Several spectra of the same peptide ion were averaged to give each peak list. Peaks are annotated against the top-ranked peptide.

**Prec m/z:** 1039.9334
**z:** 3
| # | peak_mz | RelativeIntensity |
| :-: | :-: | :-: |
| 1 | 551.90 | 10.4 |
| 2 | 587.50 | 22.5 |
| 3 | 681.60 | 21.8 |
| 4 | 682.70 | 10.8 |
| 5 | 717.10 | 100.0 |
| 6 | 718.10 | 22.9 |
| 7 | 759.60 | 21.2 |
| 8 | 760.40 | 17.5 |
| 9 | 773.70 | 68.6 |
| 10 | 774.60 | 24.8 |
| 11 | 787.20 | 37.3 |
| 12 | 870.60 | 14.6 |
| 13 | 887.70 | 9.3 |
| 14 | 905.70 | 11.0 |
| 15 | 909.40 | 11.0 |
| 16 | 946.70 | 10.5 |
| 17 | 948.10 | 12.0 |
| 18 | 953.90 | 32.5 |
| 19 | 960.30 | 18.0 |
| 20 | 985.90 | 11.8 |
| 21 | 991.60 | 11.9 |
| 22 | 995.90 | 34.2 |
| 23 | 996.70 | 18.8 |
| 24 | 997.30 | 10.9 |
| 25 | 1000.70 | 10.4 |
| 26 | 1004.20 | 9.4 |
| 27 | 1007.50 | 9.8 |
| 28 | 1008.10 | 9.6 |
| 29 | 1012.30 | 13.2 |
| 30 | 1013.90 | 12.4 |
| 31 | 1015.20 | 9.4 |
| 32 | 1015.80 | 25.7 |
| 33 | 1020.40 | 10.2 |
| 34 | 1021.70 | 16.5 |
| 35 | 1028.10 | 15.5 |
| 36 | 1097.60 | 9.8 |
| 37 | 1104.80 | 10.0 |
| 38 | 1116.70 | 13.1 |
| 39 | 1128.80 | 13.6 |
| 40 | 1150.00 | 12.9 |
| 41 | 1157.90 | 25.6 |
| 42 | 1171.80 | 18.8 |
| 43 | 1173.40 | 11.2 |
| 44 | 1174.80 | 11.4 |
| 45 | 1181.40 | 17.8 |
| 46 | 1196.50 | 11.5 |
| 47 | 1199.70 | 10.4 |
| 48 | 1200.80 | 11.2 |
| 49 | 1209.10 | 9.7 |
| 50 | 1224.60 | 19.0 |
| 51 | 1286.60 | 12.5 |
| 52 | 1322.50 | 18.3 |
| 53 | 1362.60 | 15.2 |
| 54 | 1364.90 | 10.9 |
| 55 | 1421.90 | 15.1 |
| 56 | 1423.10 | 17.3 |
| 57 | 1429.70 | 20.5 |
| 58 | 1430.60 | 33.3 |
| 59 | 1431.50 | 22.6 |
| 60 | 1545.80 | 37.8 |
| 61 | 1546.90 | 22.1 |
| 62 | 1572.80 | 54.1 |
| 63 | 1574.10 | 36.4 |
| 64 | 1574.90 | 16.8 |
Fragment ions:
b12²⁺	681.60
b13²⁺	717.10
y7	759.60
b14²⁺	773.70
y14²⁺ or b21³⁺	787.20
y26³⁺	953.90
b17²⁺	960.30
b18²⁺	995.90
y18²⁺	997.30
b9	1012.30
a10	1097.60
y10	1128.80
y11	1199.70
b22²⁺	1209.10
b11	1224.60
y12	1362.60
b26²⁺	1421.90
y26²⁺	1429.70
b14	1545.80
b14+i	1546.90
y14	1572.80
Candidate: MQPGITLRDLVHAIPLYAIKQGLLTVEK
Confidence: firm
Elemental formula: C143H241N37O38S | Monoisotopic mass: 3116.7784 Da | Explained intensity: 47% | Bonds covered: 13 of 27

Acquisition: organism=Escherichia coli. Fragmentation: CID. Expect fragment mass errors of up to 0.5 m/z.